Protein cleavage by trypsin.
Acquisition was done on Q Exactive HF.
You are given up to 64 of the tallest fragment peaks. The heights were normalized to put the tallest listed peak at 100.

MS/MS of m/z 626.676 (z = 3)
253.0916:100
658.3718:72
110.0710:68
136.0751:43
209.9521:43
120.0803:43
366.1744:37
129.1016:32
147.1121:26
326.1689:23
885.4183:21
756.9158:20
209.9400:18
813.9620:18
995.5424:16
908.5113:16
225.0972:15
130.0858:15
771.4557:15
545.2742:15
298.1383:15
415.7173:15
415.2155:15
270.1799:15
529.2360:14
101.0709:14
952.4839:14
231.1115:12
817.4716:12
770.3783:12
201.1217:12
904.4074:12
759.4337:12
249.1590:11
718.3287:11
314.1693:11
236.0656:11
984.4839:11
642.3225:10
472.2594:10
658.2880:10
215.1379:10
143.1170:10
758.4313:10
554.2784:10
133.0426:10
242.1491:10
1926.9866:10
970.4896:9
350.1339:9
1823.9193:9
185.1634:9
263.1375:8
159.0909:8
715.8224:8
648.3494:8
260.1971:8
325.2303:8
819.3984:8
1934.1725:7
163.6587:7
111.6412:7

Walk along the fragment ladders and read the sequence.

Precursor at m/z 626.676 and 3+, hence neutral mass 1877.006 Da.

y-ion ladder, read starting at the C-terminus, from H2O plus a proton (19.018):
y1 147.1121: +128.0943 = K
y2 260.1971: +113.0850 = L/I
y 658.3718: +398.1747 = an unread stretch
y 771.4557: +113.0839 = L/I
y 908.5113: +137.0556 = H
y 995.5424: +87.0311 = S
Delta (MH+ - last y): 882.47 = an unread stretch

b ions: N-terminus first, starting mass one proton (1.007):
b2 253.0916: +252.0843 = a gap (could be D + H, in either order)
b3 366.1744: +113.0828 = L/I
b4 529.2360: +163.0616 = Y
b5 642.3225: +113.0865 = L/I
b6 770.3783: +128.0558 = Q
b8 970.4896: +200.1113 = a gap (could be L/I + S, or T + V, in either order)

Across the two ladders, b 770.3783 to the complement of y 995.5424: 113.10 = L/I

These singly charged ions give only part of the sequence: [252.0843 Da]LYLQLSHL[398.1747 Da]LK. L stands for leucine or isoleucine, which have the same mass.

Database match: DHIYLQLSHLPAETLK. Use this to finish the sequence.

The gap of 252.0843 is DH, calculated 252.086.
The gap of 398.1747 is PAET, calculated 398.180.
The peptide's calculated mass is 1877.005 Da.

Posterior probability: 99%
Annotation: {"b_2": 253.0916, "y_6": 658.3718, "H immonium": 110.0710, "Y immonium": 136.0751, "b_3": 366.1744, "y_1-H2O": 129.1016, "y_1": 147.1121, "y_13^2+": 756.9158, "y_9": 995.5424, "y_8": 908.5113, "a_2": 225.0972, "y_1-NH3": 130.0858, "y_7": 771.4557, "b_9-H2O^2+": 545.2742, "internal-PAE": 298.1383, "internal-AETL": 415.2155, "b_4": 529.2360, "Q immonium": 101.0709, "b_8-H2O": 952.4839, "b_6": 770.3783, "internal-LS": 201.1217, "b_5": 642.3225, "internal-TL": 215.1379, "b_9^2+": 554.2784, "internal-LQ": 242.1491, "b_8": 970.4896, "y_2": 260.1971}